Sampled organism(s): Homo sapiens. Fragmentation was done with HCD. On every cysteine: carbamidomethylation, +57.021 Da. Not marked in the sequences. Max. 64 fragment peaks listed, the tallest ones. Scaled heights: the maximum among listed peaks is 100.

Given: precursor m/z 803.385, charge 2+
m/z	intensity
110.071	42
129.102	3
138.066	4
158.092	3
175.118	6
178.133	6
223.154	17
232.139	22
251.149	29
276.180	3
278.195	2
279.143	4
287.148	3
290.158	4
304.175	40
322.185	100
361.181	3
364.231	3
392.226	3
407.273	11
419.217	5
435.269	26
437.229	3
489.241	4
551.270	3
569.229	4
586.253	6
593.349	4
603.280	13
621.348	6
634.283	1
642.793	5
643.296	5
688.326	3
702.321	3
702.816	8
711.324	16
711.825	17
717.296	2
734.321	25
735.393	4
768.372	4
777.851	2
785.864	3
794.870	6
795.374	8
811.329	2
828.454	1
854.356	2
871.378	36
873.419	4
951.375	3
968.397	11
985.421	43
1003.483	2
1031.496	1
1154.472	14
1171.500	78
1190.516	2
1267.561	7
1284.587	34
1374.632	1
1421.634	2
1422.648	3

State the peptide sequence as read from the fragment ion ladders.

Precursor m/z 803.385, charge 2+, neutral mass 1604.755 Da.

y ions read from the C-terminal end; the starting point is water plus a proton (19.018):
y1 175.118: +156.100 = R
y2 232.139: +57.021 = G
y3 361.181: +129.042 = E
y4 489.241: +128.060 = Q
y5 603.280: +114.039 = N
y6 734.321: +131.041 = M
y7 871.378: +137.057 = H
y8 985.421: +114.043 = N
y9 1171.500: +186.079 = W
y10 1284.587: +113.087 = L/I
y11 1421.634: +137.047 = H
MH+ exceeds the last y ion by 184.13, corresponding to a gap that could be A + L/I

b series, reading in from the N-terminus, initial value a proton (1.007):
b? 322.185: +321.178 = an open gap
b? 435.269: +113.084 = L/I
b? 621.348: +186.079 = W
b? 735.393: +114.045 = N
b? 1003.483: +268.090 = a gap that could be H + M
b? 1374.632: +371.149 = an open gap
MH+ minus water minus the last b ion: 213.12 = a gap that could be G + R, or N + V

Sequence with mass gaps: (184.13 Da)HLWNHMNQEGR. Each L may be isoleucine.

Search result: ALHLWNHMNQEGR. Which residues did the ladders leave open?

AL weighs 184.121, for the gap of 184.13.
Total: 1604.763 Da calculated, 1604.755 Da from the precursor.

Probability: 99%
Peak assignments:
H immonium 110.071
y1-17 158.092
y1 175.118
int LH-28 223.154
y2 232.139
int LH 251.149
b3-18 304.175
b3 322.185
y3 361.181
int LHL 364.231
a4 407.273
b4 435.269
int HLW 437.229
y4 489.241
int HLWN 551.270
int WNHM 569.229
y9^2 586.253
a5 593.349
y5 603.280
b5 621.348
y10-17^2 634.283
y10^2 642.793
y10^2+i 643.296
y11-18^2 702.321
y11-17^2 702.816
y11^2 711.324
y11^2+i 711.825
y6-17 717.296
y6 734.321
b6 735.393
parent-17^2 794.870
parent-17^2+i 795.374
y7-17 854.356
y7 871.378
y8-17 968.397
y8 985.421
b8 1003.483
y9-17 1154.472
y9 1171.500
y10-17 1267.561
y10 1284.587
b11 1374.632
y11 1421.634
y11+i 1422.648